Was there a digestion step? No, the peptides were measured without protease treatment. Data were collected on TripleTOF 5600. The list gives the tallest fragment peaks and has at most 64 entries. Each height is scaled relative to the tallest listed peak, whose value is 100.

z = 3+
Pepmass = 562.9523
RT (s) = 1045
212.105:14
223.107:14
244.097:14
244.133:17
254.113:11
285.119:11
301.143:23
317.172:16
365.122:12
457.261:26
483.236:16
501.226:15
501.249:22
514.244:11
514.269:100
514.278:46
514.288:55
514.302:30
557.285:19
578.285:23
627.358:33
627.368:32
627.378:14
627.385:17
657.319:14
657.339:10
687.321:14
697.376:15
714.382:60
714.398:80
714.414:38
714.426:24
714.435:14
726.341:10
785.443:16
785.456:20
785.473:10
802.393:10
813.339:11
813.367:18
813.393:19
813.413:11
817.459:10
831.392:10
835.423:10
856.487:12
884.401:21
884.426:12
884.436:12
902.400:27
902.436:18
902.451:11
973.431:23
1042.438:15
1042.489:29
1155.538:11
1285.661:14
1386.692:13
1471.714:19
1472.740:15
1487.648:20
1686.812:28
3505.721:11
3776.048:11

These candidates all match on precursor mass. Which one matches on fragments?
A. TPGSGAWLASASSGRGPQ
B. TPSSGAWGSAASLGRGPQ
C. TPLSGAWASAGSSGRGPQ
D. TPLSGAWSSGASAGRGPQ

Option: B; peptide: TPSSGAWGSAASLGRGPQ. The counts of b and y ions that match are 6 for A, 14 for B, 5 for C and 5 for D.

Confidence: very strong
What each peak is:
244.133  y2
301.143  y3
457.261  y4
483.236  b6-H2O
501.226  b6
514.269  y5
557.285  parent-NH3^3+
627.358  y6
687.321  b7
697.376  y7-NH3
714.382  y7
726.341  b8-H2O
785.443  y8
813.339  b9-H2O
831.392  b9
856.487  y9
884.401  b10-H2O
902.400  b10
973.431  b11
1042.438  b12-H2O
1155.538  b13-H2O
1386.692  b15
1471.714  y16-NH3
1472.740  y16-NH3 isotope
1686.812  parent